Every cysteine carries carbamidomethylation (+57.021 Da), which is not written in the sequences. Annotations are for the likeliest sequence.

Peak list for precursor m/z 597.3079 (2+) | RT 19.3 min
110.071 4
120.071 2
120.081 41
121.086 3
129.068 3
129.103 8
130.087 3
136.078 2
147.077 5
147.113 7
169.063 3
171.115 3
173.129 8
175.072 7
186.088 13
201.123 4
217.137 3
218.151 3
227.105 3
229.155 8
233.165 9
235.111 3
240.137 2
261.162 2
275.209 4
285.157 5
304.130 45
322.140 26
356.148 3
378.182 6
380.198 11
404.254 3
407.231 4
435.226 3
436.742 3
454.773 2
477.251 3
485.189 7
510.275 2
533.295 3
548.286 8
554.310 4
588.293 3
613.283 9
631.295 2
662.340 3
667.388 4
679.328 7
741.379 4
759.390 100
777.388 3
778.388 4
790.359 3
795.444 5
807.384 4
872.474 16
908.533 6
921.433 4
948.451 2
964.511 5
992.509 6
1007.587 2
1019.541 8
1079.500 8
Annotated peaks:
147.11  y1 +K
275.21  y2 +K
404.25  y3 +E
533.30  y4 +E
662.34  y5 +E
759.39  y6 +P
380.20  y6++
872.47  y7 +L
436.74  y7++
1019.54  y8 +F
510.28  y8++
175.07  b2 +SS
322.14  b3 +F
435.23  b4 +L
790.36  b7 +PEE
129.10  y1-H2O
130.09  y1-NH3
741.38  y6-H2O
304.13  b3-H2O
147.08  a2
407.23  a4
227.11  internal PE
233.17  internal FL-CO
235.11  internal SF
261.16  internal FL
356.15  internal PEE
485.19  internal PEEE
613.28  internal PEEEK
120.08  F immonium
121.09  F immonium isotope
What it could be:
1. SSFLPEEEKK (prob. 99%)
Modified residues: none; Molecular formula: C53H84N12O19; Theoretical neutral mass: 1192.5976 Da; Precursor error: +3.1 ppm; Share of listed intensity explained: 69%; Backbone bonds with an ion: 8 of 9; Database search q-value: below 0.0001; Observed mass: 1192.601 Da; Residues whose order the peaks leave open: none

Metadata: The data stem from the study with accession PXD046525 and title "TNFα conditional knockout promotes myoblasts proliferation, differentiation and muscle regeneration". Species: Mus musculus. Experimental condition: material: primary myoblasts; genotype: floxed control (Tnf flox); time: 2 days differentiation; extract: cytoplasmic protein fraction. Protein digestion was performed with trypsin. Peptides were fragmented with HCD and the spectra were recorded on Orbitrap Exploris 480.